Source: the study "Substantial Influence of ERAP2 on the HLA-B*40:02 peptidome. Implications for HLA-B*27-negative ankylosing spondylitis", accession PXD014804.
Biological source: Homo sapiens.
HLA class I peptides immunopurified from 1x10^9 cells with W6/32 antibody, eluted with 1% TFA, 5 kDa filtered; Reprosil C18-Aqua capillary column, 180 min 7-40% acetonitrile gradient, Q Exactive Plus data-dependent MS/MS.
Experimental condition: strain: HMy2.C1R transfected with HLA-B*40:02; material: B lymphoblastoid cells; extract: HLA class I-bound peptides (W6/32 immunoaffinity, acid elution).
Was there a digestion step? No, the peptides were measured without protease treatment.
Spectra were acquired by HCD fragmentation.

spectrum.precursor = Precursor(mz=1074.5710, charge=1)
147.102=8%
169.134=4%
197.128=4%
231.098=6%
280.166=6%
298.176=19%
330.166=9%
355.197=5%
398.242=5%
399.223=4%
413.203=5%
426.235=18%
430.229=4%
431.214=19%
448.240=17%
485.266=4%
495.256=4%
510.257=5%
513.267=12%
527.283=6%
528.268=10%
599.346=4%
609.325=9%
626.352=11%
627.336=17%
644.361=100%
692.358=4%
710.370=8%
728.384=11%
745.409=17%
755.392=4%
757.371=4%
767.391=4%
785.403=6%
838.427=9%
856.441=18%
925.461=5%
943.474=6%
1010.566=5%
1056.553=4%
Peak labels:
448.24: y5
644.36: y7 +PV
745.41: y8 +T
231.10: b2 +TE
330.17: b3 +V
431.21: b4 +T
528.27: b5 +P
627.34: b6 +V
728.38: b7 +T
785.40: b8 +G
856.44: b9 +A
943.47: b10 +S
430.23: y5-H2O
626.35: y7-H2O
510.26: b5-H2O
609.33: b6-H2O
710.37: b7-H2O
767.39: b8-H2O
838.43: b9-H2O
925.46: b10-H2O
1056.55: prec-H2O
169.13: int(PV-CO)
197.13: int(PV)
280.17: int(VTP-H2O)
298.18: int(VTP)
355.20: int(PVTG)
399.22: int(TPVT)
426.24: int(PVTGA)
513.27: int(PVTGAS)
Top hit: TEVTPVTGASL
Match confidence: high
Modified residues: none
Calculated monoisotopic mass: 1073.5605 Da
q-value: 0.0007
Protein match: Double-stranded RNA-specific adenosine deaminase (ADAR, P55265)
Protein positions: 805-815
Protein's organism: Homo sapiens
Measured neutral mass: 1073.564 Da
Residues the ladder does not order: T1-E2